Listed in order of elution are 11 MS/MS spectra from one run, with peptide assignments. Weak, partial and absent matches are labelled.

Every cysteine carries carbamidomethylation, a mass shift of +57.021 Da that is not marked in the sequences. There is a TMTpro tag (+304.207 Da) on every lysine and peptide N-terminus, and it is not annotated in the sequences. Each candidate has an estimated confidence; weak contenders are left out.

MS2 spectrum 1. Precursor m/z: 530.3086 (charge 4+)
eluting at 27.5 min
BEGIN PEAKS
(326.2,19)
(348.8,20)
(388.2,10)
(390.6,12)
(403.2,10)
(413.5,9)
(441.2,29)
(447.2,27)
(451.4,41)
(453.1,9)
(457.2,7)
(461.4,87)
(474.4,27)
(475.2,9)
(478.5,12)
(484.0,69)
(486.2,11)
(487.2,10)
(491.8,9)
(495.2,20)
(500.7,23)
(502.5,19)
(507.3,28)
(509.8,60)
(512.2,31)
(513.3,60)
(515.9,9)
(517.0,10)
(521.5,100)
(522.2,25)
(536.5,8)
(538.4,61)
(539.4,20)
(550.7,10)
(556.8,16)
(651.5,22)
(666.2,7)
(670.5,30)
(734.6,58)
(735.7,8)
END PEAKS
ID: RPSNSTPPPTQLSK
Estimated probability: 80%
Could also be: n/a
Marked peaks:
451.4 → y1
461.4 → b1
474.4 → b6++
538.4 → y2
539.4 → y2 M+1
651.5 → y3
670.5 → b10++
734.6 → b11++

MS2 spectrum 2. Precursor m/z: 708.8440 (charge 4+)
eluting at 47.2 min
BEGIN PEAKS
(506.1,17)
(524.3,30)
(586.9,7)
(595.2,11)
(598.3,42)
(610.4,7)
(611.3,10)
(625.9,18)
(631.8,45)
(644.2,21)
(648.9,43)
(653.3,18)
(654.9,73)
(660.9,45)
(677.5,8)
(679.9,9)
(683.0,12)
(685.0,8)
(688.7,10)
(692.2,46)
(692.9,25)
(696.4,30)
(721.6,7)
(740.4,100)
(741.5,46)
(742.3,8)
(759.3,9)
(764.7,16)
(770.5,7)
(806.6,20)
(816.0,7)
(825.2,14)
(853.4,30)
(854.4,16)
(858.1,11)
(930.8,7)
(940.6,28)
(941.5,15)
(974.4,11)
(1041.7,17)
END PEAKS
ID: unknown

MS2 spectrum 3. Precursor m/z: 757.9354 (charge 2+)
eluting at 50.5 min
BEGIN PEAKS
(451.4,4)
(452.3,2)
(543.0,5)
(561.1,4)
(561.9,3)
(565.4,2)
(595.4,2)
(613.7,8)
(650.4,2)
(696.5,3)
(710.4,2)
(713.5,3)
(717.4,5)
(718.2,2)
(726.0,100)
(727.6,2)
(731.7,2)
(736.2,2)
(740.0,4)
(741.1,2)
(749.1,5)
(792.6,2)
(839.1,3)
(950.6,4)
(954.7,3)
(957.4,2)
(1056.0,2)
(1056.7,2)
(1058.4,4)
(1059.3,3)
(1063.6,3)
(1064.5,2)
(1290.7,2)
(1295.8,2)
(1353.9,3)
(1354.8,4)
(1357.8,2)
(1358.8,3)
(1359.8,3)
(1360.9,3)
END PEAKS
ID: M[+15.9949]IWNAQK
Estimated probability: 65%
Could also be: n/a
Marked peaks:
451.4 → y1
565.4 → b2
650.4 → y3
749.1 → p-H2O++
950.6 → y5
1063.6 → y6

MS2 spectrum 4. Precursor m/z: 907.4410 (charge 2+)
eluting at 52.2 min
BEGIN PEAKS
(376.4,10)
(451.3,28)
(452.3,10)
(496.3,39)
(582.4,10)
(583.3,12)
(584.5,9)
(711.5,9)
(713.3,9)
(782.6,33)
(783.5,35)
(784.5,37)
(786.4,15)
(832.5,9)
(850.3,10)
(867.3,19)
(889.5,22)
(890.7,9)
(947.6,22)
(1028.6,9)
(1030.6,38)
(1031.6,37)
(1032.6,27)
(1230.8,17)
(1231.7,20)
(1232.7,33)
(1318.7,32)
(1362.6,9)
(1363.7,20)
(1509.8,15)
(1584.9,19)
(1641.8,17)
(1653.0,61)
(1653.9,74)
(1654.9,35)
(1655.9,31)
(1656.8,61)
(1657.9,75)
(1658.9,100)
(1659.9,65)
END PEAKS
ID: no confident match

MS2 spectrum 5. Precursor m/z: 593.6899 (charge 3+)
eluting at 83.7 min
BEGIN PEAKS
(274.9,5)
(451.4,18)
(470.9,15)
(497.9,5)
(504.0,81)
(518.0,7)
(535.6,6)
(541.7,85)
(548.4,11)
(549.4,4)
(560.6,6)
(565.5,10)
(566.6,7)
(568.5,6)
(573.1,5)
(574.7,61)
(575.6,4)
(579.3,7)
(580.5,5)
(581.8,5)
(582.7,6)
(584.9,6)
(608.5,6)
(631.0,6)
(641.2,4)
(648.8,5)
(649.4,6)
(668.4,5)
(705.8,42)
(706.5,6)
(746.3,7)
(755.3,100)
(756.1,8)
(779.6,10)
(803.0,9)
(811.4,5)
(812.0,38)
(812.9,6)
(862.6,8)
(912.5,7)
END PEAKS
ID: no peptide assigned

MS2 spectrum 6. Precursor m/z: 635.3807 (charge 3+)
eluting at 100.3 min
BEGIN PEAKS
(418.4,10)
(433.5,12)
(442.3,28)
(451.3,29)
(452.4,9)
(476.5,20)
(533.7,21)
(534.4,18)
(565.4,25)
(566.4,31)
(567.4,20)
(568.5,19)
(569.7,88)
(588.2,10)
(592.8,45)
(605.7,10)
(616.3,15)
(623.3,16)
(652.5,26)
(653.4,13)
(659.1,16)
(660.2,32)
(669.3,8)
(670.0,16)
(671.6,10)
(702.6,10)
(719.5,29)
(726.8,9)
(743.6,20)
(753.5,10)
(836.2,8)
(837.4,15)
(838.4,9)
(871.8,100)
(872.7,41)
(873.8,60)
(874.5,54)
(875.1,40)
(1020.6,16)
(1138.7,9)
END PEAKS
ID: unidentified

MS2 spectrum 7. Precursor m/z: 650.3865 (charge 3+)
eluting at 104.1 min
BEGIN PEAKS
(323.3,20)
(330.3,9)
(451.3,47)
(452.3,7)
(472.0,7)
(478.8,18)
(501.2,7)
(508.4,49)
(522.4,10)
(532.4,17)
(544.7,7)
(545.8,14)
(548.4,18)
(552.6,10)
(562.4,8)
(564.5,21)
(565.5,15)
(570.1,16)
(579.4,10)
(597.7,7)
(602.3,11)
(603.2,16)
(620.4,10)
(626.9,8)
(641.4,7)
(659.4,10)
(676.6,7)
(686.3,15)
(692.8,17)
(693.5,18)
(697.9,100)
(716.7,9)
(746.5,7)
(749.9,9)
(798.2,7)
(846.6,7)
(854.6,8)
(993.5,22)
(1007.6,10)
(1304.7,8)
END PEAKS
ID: no peptide assigned

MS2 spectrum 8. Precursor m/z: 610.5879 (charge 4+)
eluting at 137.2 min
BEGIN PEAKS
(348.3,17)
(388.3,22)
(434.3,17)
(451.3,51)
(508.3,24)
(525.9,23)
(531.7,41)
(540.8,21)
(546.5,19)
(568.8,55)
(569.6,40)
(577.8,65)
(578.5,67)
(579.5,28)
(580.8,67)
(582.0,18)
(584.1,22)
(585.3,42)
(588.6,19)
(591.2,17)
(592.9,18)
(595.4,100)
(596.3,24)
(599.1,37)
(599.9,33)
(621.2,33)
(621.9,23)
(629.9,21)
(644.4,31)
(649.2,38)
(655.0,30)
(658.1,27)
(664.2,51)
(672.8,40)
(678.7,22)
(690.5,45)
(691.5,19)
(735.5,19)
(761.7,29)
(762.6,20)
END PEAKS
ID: no peptide assigned

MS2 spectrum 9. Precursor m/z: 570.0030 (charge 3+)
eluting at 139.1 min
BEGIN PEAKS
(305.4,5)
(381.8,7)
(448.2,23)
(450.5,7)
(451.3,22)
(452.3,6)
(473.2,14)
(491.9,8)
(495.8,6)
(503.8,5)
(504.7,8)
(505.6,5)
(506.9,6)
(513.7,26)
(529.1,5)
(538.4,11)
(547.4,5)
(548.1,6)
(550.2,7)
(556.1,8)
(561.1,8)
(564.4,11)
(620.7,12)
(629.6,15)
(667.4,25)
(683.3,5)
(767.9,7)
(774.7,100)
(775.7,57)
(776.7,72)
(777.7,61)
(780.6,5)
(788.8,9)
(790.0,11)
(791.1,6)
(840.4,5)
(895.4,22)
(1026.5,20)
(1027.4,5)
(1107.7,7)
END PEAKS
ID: not identified

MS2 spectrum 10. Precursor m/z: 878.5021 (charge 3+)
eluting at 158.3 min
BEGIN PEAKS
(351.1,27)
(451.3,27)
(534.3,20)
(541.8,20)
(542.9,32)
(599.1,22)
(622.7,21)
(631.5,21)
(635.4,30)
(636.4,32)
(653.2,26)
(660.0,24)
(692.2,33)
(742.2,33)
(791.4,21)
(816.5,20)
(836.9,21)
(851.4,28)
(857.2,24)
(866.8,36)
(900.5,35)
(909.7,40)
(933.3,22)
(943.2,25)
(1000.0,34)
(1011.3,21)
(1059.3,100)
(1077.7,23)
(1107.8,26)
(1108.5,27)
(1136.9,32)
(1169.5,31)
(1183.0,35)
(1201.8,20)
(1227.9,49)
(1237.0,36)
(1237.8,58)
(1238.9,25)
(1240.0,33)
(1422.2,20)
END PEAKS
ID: unidentified

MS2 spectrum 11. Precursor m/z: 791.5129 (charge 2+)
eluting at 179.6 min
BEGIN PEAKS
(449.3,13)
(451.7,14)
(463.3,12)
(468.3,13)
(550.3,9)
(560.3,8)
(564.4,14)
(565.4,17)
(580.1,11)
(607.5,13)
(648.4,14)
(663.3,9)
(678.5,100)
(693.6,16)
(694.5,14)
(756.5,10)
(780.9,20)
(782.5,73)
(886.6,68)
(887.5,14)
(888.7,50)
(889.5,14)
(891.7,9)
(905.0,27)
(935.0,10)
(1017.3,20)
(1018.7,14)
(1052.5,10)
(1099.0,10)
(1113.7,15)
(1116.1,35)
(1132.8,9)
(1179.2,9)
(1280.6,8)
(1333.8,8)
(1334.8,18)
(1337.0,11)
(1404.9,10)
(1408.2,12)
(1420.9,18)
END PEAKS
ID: unassigned

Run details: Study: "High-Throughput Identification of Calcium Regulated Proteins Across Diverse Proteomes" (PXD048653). The sample originates from Homo sapiens. Sample details: strain: HEK293T; material: cell lysate, soluble fraction after heating; treatment: thermal gradient 42-62 °C (PISA); fraction: 3. Proteins were cut into peptides with trypsin. Fragment spectra were generated by CID and measured on Orbitrap Eclipse. The fragment scans are low resolution (about ±0.5 m/z).